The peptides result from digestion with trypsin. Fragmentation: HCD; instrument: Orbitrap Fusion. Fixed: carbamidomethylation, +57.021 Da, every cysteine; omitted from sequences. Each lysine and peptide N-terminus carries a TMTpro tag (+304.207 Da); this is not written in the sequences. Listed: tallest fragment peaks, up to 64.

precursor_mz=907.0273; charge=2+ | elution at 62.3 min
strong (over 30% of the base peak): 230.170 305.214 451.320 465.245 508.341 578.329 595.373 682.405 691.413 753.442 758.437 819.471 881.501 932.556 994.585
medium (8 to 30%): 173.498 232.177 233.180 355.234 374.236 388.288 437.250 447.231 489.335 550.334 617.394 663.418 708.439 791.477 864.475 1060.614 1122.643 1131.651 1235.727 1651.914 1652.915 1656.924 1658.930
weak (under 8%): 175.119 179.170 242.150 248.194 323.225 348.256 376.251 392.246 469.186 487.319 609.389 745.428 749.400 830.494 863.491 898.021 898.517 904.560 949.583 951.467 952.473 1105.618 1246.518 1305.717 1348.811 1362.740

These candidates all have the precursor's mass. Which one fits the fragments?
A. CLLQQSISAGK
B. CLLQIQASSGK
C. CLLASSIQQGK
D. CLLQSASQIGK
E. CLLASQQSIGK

It's B: CLLQIQASSGK. Looking at matched b and y ions, we get 12 for A, 19 for B, 10 for C, 12 for D and 11 for E.

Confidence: very strong, 99%
Fragment matches: int. LQ 242.150, whole tag 305.214, int. LLQ 355.234, a1 437.250, y1 451.320, b1 465.245, y2 508.341, a2 550.334, b2 578.329, y3 595.373, a3 663.418, y4 682.405, b3 691.413, y5 753.442, a4 791.477, b4 819.471, y6-H2O 863.491, y6-NH3 864.475, y6 881.501, precursor-H2O++ 898.021, precursor-NH3++ 898.517, a5 904.560, b5 932.556, y7 994.585, b6 1060.614, y8-NH3 1105.618, y8 1122.643, b7 1131.651, y9 1235.727, b9 1305.717, y10 1348.811, b10 1362.740